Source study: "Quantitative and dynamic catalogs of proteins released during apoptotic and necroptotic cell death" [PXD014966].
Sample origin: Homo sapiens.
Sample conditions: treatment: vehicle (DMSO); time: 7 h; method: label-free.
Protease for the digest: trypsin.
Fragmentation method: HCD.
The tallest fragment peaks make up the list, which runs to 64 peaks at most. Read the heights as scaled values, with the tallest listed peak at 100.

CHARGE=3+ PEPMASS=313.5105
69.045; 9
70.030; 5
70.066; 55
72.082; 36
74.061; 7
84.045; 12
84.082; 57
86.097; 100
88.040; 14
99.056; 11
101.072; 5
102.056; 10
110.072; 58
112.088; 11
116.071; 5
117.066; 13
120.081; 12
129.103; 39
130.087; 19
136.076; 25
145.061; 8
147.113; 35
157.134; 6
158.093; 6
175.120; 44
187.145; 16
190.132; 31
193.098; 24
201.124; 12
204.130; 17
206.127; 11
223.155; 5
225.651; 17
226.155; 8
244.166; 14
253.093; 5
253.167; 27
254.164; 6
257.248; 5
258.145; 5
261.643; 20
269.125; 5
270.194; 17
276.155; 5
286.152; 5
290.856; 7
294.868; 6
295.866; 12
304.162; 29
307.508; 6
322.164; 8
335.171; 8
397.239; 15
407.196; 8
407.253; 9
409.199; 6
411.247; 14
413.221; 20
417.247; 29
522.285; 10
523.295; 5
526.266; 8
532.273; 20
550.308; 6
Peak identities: y1+ +R = 175.120, y2+ +E = 304.162, y3+ +L = 417.247, y4+ +D = 532.273, y5++ +H = 335.171, y6++ +R = 413.221, b2+ +LR = 270.194, b3+ +H = 407.253, b3++ = 204.130, b4+ +D = 522.285, b4++ = 261.643, y1-NH3+ = 158.093, y2-H2O+ = 286.152, b2-NH3+ = 253.167, parent-H2O+++ = 307.508, E-H2O immonium = 84.045, L/I immonium = 86.097, D immonium = 88.040, E immonium = 102.056, H immonium = 110.072, R-NH3 immonium = 112.088
Interpretation: LRHDLER
Reliability: 50%
Not ruled out: LRHDIER (50%)
These differ only by I and L, which have the same mass.